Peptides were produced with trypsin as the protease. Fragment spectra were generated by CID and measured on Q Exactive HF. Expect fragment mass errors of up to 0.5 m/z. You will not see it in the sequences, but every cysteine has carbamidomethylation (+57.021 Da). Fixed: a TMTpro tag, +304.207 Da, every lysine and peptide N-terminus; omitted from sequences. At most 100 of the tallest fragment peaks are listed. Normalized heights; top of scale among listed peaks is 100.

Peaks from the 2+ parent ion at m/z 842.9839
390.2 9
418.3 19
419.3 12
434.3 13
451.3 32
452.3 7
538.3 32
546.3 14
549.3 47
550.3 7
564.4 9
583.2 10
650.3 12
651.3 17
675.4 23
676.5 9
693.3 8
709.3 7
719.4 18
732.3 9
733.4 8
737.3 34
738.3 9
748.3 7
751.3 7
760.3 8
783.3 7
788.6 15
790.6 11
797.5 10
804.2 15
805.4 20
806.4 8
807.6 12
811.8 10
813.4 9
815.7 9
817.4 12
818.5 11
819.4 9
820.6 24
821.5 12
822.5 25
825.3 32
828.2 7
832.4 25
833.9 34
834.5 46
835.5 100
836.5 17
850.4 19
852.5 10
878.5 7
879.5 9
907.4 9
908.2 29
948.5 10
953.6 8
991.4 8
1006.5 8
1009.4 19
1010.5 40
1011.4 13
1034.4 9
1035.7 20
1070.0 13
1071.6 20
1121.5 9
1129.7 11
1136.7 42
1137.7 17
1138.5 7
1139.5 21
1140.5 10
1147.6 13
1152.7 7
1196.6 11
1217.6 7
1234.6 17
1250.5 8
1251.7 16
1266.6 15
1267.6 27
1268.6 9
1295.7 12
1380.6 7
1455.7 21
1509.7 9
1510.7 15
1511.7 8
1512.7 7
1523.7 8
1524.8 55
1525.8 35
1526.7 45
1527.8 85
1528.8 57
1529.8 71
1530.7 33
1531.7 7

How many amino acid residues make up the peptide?
10 residues in total.

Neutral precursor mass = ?
Using (m/z − 1.00728) × 2, the mass is 1683.953 Da.

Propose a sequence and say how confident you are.
1) EDTSLPSLSK, 0.99

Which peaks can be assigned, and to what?
418.3,y5^2
434.3,b1
451.3,y1
452.3,y1 M+1
538.3,y2
549.3,b2
550.3,b2 M+1
650.3,b3
651.3,y3
709.3,a4
719.4,b4-18
737.3,b4
738.3,b4 M+1
822.5,a5
832.4,b5-18
833.9,precursor-18^2
835.5,y5
836.5,y5 M+1
850.4,b5
948.5,y6
1006.5,a7
1034.4,b7
1035.7,y7
1129.7,b8-18
1136.7,y8
1137.7,y8 M+1
1147.6,b8
1217.6,b9-17
1234.6,b9
1251.7,y9

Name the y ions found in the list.
y1, y2, y3, y5, y6, y7, y8 and y9.

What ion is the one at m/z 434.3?
The signal at m/z 434.3 corresponds to b1, namely the first residue (E), charge 1+.

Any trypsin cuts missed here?
No, none.

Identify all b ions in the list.
b1, b2, b3, b4, b5, b7, b8 and b9.